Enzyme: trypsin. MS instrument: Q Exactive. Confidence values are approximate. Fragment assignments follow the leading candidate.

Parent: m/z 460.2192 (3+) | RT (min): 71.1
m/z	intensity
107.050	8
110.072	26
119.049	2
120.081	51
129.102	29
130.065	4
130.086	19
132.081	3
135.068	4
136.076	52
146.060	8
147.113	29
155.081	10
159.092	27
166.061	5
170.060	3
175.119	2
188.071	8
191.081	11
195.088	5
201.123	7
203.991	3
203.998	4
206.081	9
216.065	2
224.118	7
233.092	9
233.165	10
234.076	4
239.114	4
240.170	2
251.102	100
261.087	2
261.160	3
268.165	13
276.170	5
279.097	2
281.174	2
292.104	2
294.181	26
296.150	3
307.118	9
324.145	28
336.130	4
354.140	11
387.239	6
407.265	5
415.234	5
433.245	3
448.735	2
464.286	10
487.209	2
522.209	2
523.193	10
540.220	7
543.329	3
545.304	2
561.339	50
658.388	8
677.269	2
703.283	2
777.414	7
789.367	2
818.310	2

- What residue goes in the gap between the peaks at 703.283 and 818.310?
  Gap of 115.027 observed, consistent with residue mass 115.027 for aspartate (D).

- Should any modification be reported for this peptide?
  No.

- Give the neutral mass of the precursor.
  The neutral mass is 1377.636 Da, from (m/z − 1.00728) × 3.

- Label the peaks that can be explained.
  110.072 H immonium
120.081 F immonium
129.102 y1-H2O
130.086 y1-NH3
136.076 Y immonium
147.113 y1
155.081 internal-PG
159.092 W immonium
233.165 internal-LF-CO
239.114 internal-HT
251.102 a2
261.087 b2-H2O
261.160 internal-LF
268.165 internal-PGL
276.170 y2-H2O
279.097 b2
281.174 y5++
294.181 y2
296.150 internal-WH-CO
324.145 internal-WH
336.130 internal-HTD-H2O
354.140 internal-HTD
407.265 y3
415.234 internal-PGLF
448.735 y8-H2O++
464.286 y4
487.209 internal-YWH
540.220 internal-WHTD
561.339 y5
703.283 b5
777.414 y7
818.310 b6

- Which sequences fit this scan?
  DYWHTDPGLFK 0.99

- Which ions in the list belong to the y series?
  y1, y2, y3, y4, y5 and y7.

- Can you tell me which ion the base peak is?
  m/z 251.102 = a2; the first 2 residues (DY), charge 1+, minus CO.

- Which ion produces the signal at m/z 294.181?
  Peak at m/z 294.181, assigned y2: the last 2 residues (FK), charge 1+.